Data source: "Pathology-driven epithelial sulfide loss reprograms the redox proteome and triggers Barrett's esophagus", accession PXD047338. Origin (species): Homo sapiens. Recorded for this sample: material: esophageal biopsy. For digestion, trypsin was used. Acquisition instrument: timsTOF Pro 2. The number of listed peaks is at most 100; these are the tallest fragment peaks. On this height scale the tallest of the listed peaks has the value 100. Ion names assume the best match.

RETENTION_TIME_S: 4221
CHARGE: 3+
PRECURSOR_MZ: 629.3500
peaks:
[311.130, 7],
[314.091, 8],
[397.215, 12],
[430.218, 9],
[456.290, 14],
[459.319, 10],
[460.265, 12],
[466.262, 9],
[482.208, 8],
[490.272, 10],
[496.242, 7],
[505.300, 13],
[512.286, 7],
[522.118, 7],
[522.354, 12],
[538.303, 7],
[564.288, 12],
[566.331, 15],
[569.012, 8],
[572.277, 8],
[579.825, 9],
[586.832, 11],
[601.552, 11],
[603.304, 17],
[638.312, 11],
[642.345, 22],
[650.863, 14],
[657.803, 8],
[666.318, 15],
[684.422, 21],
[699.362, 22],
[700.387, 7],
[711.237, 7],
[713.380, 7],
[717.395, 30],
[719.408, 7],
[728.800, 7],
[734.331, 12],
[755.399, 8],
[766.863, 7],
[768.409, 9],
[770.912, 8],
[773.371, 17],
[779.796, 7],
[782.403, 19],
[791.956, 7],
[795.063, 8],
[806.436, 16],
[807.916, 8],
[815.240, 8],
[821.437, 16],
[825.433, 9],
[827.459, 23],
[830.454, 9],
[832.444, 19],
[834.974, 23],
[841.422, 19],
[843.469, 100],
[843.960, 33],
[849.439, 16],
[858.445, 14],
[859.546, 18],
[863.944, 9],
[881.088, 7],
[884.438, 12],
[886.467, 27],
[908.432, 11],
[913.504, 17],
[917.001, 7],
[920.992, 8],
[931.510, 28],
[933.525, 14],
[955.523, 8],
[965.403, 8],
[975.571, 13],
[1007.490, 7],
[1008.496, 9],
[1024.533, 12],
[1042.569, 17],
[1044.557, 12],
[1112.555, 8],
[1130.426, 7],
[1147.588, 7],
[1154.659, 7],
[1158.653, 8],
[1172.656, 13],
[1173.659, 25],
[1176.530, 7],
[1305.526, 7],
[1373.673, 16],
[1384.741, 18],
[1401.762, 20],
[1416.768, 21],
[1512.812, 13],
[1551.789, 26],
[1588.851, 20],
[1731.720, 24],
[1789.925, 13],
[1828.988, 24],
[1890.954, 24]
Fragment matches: y8++ (466.262), y10++ (586.832), y11-NH3++ (642.345), y11++ (650.863), y6 (717.395), y14-NH3++ (806.436), b8 (827.459), y15++ (843.469), y8-H2O (913.504), y8 (931.510), b9 (955.523), y10-H2O (1154.659), y10 (1172.656), y12-NH3 (1384.741), y12 (1401.762)
Best match: SIGNLTQLQTLNVKDNK
How sure: 90%
Elemental formula: C80H140N24O28; Precursor error: +0.7 ppm; Matched intensity: 24%; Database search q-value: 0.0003; Protein: E3 ubiquitin-protein ligase LRSAM1 (LRSAM1, Q6UWE0); Position in protein: 122-138; Organism: Homo sapiens; Observed mass: 1885.028 Da